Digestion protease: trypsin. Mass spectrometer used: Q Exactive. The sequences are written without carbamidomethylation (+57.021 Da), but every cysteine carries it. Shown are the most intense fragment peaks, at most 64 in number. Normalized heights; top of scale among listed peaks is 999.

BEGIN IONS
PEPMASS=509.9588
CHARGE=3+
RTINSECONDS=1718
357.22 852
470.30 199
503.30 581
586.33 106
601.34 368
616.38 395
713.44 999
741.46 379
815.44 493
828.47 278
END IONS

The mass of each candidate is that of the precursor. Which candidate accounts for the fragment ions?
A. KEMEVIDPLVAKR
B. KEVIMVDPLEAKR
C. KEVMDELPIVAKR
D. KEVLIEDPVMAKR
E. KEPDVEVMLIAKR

B: KEVIMVDPLEAKR.

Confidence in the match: high, 99%
Fragment ions:
ion	m/z
y6++	357.22
b4+	470.30
y4+	503.30
y10++	586.33
b5+	601.34
y5+	616.38
y6+	713.44
b7+	815.44
y7+	828.47